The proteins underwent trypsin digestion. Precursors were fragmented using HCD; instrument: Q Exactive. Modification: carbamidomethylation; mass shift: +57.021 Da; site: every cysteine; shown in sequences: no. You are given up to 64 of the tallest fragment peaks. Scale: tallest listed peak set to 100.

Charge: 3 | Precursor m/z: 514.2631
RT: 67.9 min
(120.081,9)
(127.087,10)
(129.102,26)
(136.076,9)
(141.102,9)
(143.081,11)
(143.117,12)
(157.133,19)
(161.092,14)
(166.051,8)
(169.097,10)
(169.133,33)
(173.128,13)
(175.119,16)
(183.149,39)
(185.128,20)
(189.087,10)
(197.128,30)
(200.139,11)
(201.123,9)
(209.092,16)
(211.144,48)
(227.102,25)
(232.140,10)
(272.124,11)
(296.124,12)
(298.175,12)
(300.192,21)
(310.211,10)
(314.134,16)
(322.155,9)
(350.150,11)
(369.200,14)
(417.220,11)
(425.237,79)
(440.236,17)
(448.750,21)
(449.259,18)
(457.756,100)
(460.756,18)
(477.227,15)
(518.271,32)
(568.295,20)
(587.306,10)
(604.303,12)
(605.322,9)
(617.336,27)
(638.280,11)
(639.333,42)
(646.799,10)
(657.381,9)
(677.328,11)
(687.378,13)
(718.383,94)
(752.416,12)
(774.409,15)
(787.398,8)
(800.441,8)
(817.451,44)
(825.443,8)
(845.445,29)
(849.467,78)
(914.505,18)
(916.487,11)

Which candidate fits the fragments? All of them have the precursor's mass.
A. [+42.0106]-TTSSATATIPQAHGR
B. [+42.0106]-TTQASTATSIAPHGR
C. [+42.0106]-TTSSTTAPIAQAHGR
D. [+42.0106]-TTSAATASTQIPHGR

C, sequence [+42.0106]-TTSSTTAPIAQAHGR. Matching b and y ions: 6 for A, 3 for B, 11 for C and 4 for D.

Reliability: confident, 99%
Annotation:
* 175.12 = y1
* 227.10 = b2-18
* 232.14 = y2
* 314.13 = b3-18
* 369.20 = y3
* 425.24 = y8^2+
* 440.24 = y4
* 460.76 = y9^2+
* 568.30 = y5
* 605.32 = y12^2+
* 639.33 = y6
* 752.42 = y7
* 849.47 = y8